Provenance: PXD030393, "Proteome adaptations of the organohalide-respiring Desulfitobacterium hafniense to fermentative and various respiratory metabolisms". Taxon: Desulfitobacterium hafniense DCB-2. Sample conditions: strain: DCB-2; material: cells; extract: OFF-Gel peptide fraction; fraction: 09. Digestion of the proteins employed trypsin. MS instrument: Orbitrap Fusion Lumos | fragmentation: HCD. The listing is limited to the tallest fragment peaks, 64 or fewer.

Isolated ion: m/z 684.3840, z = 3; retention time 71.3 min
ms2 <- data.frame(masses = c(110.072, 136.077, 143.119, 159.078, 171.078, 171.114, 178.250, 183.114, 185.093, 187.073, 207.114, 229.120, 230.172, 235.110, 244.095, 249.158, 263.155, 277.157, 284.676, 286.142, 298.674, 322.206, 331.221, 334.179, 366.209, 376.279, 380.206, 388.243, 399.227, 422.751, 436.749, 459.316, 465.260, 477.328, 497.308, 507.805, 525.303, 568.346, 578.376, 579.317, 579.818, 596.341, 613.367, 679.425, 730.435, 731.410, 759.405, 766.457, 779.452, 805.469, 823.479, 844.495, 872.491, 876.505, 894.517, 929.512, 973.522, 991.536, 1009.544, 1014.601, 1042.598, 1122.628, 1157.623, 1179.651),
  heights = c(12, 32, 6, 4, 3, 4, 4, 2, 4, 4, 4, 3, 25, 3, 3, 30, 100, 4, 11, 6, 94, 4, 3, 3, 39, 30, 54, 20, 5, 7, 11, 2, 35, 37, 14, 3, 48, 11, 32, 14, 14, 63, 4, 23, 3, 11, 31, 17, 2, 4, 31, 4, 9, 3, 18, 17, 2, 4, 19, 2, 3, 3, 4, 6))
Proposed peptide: [TMT6plex]-TGHAYLGIDAGSTTTK[TMT6plex], probability 99%
Calculated monoisotopic mass: 2050.1101 Da; Precursor error: +9.8 ppm; Bond coverage: 15 of 15; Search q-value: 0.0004; Protein: CoA-substrate-specific enzyme activase (Dhaf_2933, B8FYN3); Neutral mass: 2050.130 Da; Specificity: one end was not made by the enzyme
Ion assignments:
mz,ion
376.28,y1 +K[TMT6plex]
477.33,y2 +T
578.38,y3 +T
679.43,y4 +T
766.46,y5 +S
823.48,y6 +G
894.52,y7 +A
1009.54,y8 +D
1122.63,y9 +I
1179.65,y10 +G
331.22,b1 +[TMT6plex]-T
388.24,b2 +G
525.30,b3 +H
263.16,b3++
596.34,b4 +A
298.67,b4++
759.41,b5 +Y
380.21,b5++
872.49,b6 +L
436.75,b6++
929.51,b7 +G
465.26,b7++
1042.60,b8 +I
1157.62,b9 +D
579.32,b9++
459.32,y2-H2O
805.47,y6-H2O
876.51,y7-H2O
991.54,y8-H2O
497.31,a3
568.35,a4
731.41,a5
844.50,a6
1014.60,a8
143.12,internal LG-CO
159.08,internal DA-CO
171.11,internal LG
187.07,internal DA
207.11,internal AY-CO
229.12,internal ID
235.11,internal AY
244.10,internal DAG
277.16,internal YL
286.14,internal GID
334.18,internal YLG
399.23,internal LGID
110.07,H immonium
136.08,Y immonium
230.17,whole tag
579.82,b9++ iso1